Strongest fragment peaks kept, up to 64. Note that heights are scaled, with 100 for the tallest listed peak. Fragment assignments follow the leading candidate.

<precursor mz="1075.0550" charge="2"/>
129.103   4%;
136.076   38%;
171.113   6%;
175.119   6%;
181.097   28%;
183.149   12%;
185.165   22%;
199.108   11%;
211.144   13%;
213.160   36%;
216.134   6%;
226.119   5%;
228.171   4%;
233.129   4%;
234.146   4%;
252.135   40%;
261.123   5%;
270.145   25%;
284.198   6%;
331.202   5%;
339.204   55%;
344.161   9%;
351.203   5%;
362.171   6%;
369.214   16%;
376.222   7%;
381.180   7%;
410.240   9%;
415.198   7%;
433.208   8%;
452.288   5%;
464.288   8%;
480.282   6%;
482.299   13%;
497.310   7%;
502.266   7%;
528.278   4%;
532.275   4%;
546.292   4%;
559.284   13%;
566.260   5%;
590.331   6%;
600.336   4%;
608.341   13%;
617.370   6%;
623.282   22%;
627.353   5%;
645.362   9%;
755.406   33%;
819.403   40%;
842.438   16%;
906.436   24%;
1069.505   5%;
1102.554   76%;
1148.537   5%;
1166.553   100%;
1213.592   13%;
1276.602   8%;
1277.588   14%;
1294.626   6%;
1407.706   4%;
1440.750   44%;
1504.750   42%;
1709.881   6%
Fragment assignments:
234.146,y2 +SK
381.180,y3 +M[+15.9949]
566.260,y5 +GQ
623.282,y6 +G
819.403,y8 +PV
906.436,y9 +S
1069.505,y10 +Y
1166.553,y11 +P
1294.626,y12 +Q
1407.706,y13 +L
1504.750,y14 +P
213.160,b2 +VL
376.222,b3 +Y
645.362,b6 +PTA
129.103,y1-H2O
216.134,y2-H2O
502.266,y5-CH4SO
559.284,y6-CH4SO
755.406,y8-CH4SO
842.438,y9-CH4SO
1102.554,y11-CH4SO
1148.537,y11-H2O
1276.602,y12-H2O
1277.588,y12-NH3
1440.750,y14-CH4SO
1709.881,y17-CH4SO
627.353,b6-H2O
185.165,a2
617.370,a6
171.113,int PT-CO
181.097,int PT-H2O
183.149,int PL-CO
199.108,int PT
211.144,int PL
226.119,int QP
233.129,int YP-CO
252.135,int PTA-H2O
261.123,int YP
270.145,int PTA
339.204,int PLQ
344.161,int YPT-H2O
362.171,int YPT
410.240,int APLQ
433.208,int YPTA
480.282,int PTAPL
608.341,int PTAPLQ
136.076,immonium Y
Rank 1: VLYPTAPLQPYSPVGGQM[+15.9949]SK (prob. 0.99)
Precursor mass error: +1.4 ppm
Bond coverage: 13 of 19
Measured neutral mass: 2148.095 Da
Order not fixed by the main ion series: V1-L2, P4-A6, P13-V14, G16-Q17, S19-K20

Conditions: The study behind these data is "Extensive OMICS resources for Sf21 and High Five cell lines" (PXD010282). Organisms in this study: Spodoptera frugiperda and Trichoplusia ni. Cleavage enzyme: trypsin. Processing: isotope clusters collapsed and converted to charge 1; other peaks left as measured.